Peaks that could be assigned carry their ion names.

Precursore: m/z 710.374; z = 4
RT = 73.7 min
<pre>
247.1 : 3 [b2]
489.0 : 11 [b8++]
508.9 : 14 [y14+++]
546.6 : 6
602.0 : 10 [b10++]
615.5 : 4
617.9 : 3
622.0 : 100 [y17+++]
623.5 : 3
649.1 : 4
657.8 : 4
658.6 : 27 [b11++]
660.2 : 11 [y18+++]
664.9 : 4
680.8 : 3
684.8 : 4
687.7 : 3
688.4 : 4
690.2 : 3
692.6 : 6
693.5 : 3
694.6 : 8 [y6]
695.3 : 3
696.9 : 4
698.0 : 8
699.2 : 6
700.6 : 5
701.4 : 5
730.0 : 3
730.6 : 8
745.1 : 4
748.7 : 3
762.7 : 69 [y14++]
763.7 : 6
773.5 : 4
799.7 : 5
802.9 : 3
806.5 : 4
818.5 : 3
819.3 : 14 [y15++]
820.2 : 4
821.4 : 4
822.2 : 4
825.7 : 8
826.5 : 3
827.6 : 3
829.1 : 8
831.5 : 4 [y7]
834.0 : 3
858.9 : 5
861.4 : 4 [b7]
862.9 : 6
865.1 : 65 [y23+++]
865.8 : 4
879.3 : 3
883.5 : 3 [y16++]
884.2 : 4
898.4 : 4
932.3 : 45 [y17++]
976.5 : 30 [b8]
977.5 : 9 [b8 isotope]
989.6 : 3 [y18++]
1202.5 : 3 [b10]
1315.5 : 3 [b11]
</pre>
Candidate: M[+15.9949]VPKFELDPELPLQAALVHTSETTR
Match confidence: 99%
Formula: C126H204N32O40S; Explained intensity: 70%; Bonds covered: 8 of 24; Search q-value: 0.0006; Precursor neutral mass: 2837.467 Da; Stretches of unproven order: M1-V2, P3-L7, P12-V18, T20-R25

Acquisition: Sample organism: Magallana gigas. Recorded for this sample: material: gill mitochondria. The digesting enzyme was trypsin. The peptide ions were fragmented by CID. Fragment m/z values are accurate only to about 0.5.